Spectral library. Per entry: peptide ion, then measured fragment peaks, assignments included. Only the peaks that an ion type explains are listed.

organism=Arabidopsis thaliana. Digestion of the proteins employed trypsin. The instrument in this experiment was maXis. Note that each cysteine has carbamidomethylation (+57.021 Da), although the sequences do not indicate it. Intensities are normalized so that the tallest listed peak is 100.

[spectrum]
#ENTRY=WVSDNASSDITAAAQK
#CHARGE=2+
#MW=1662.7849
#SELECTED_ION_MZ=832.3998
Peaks
(1378.646 100) [y14]
(991.506 70) [y10]
(589.331 35) [y6]
(258.159 30) [a2]
(1062.543 30) [y11]
(1176.585 28) [y12]
(904.474 26) [y9]
(346.208 25) [y3]
(656.268 25) [b6-17]
(823.888 23) [precursor-17^2]
(286.156 17) [b2]
(585.227 16) [b5-17]
(417.245 16) [y4]
(817.441 15) [y8]
(823.391 14) [precursor-18^2]
(488.281 13) [y5]
(275.171 13) [y2]
(799.438 12) [y8-18]
(673.292 10) [b6]
(373.185 10) [b3]
(388.146 9) [internal-SDNA]
(602.260 8) [b5]
(702.413 6) [y7]
(962.390 6) [b9]
(1477.714 6) [y15]
(730.849 6) [y15-17^2]
(488.214 6) [b4]
(470.197 6) [b4-18]
(646.309 5) [y13^2]
(760.323 5) [b7]
(1361.625 5) [y14-17]
(1301.566 4) [b13-17]
(1291.603 4) [y13]
(360.150 3) [internal-NASS]
Probability: 0.99

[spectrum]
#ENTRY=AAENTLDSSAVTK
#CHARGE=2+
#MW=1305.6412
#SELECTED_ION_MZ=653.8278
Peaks
(707.357 100) [y7]
(820.437 52) [y8]
(921.491 36) [y9]
(592.329 36) [y6]
(1035.529 35) [y10]
(248.160 26) [y2]
(505.293 19) [y5]
(1042.465 17) [b11-17]
(1018.510 17) [y10-17]
(347.226 17) [y3]
(272.126 14) [b3]
(1164.578 14) [y11]
(689.342 13) [y7-18]
(386.162 12) [b4]
(361.135 11) [internal-DSSA]
(903.477 9) [y9-18]
(1147.554 8) [y11-17]
(645.322 8) [precursor-17^2]
(469.204 8) [b5-18]
(418.269 7) [y4]
Probability: 0.99